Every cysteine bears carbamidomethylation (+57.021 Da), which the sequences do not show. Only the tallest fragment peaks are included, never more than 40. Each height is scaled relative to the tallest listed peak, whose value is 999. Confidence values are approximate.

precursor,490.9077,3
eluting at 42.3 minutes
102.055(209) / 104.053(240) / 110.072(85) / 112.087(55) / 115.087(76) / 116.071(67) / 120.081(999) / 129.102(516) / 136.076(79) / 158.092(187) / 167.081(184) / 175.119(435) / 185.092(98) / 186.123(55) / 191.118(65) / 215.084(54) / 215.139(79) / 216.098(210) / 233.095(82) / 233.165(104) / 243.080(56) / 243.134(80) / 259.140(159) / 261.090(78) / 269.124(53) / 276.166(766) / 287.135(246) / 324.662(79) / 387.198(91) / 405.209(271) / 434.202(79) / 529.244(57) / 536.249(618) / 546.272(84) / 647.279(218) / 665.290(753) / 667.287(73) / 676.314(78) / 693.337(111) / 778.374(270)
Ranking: {"MKSQAFIEMETR": "95%"}
Error: +0.4 ppm | Share of listed intensity explained: 81% | Species: Homo sapiens | Stretches of unproven order: M1-A5
Ion assignments: imm(F) (120.081), y2 (276.166), y5 (665.290), y4 (536.249), y1 (175.119), y3 (405.209), y6 (778.374), internal SQA (287.135), imm(M) (104.053), y5-H2O (647.279), internal SQ (216.098), imm(E) (102.055), y1-NH3 (158.092), y2-NH3 (259.140), b6 (693.337), y3-H2O (387.198), b5 (546.272), internal EM-CO (233.095), internal IE (243.134), internal IE-CO (215.139), internal SQAF (434.202), b6-NH3 (676.314), internal EM (261.090), b5-NH3 (529.244), internal EM-H2O (243.080), imm(R-NH3) (112.087), internal SQA-H2O (269.124)

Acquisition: This sample is of Homo sapiens origin. Sample details: material: peripheral blood mononuclear cells; treatment: inflammatory stimulation plus dexamethasone; extract: nuclear proteins; method: Q Exactive LC-MS/MS. Proteolysis: trypsin. Fragmentation type: HCD.